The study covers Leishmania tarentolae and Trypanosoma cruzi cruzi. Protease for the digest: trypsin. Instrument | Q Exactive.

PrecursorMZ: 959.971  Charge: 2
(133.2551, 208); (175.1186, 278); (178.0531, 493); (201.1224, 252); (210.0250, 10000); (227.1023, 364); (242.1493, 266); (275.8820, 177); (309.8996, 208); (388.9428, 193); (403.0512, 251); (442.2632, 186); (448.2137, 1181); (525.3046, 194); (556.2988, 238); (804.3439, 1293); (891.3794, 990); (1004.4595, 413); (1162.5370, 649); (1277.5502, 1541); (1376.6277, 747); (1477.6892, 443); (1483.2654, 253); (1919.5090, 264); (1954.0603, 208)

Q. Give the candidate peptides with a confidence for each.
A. LSLQTVDGTLSPSGN(deam)SGER
Certainty: highly likely, 95%

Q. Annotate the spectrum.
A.
ion	m/z
y_13	1277.5502
y_8	804.3439
y_4	448.2137
y_9	891.3794
y_14	1376.6277
y_12	1162.5370
y_15	1477.6892
y_10	1004.4595
y_1	175.1186
b_2	201.1224
b_5-H2O	525.3046
b_4	442.2632

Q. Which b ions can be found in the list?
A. b2 and b4.

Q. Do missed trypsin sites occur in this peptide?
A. Missed cleavages: none.

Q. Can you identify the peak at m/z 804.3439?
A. That peak, m/z 804.3439, is y_8: the last 8 residues (PSGNSGER), charge 1+.